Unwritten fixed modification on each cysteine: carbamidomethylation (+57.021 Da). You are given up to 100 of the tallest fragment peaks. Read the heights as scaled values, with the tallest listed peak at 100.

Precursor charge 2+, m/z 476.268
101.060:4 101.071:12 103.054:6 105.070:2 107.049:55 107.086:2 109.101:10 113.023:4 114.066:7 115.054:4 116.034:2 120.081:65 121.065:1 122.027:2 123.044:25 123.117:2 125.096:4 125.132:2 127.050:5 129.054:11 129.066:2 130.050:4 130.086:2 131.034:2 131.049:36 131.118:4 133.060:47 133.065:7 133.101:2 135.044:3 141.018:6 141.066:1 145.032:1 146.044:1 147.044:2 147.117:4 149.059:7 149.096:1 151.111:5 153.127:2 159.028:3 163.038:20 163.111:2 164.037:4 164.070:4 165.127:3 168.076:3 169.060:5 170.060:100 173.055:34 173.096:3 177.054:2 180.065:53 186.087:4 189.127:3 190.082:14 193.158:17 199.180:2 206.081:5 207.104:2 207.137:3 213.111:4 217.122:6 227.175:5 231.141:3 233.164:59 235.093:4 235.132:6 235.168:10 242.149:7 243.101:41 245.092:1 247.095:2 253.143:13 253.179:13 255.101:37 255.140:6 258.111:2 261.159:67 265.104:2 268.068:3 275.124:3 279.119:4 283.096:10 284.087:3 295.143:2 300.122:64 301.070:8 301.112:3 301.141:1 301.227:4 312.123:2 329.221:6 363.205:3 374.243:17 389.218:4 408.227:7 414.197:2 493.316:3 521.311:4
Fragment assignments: 101.071 [imm. Q], 116.034 [y(1)-NH3], 120.081 [imm. F], 133.060 [y(1)], 173.055 [y(2)-NH3], 190.082 [y(2)], 233.164 [a(2)], 261.159 [b(2)], 301.112 [y(3)-NH3], 374.243 [b(3)], 389.218 [internal FLQ], 414.197 [y(4)-NH3], 493.316 [a(4)], 521.311 [b(4)]
Interpretation: FLIFLQGN (95%)
Calculated monoisotopic mass: 950.5226 Da
Taxon: Rattus norvegicus
Measured neutral mass: 950.521 Da
Residues whose order the peaks leave open: F1-L2, L5-Q6

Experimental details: Taxon: Rattus norvegicus. Sample details: method: nanoLC-MS/MS, data-dependent acquisition, label-free. Proteolysis: trypsin.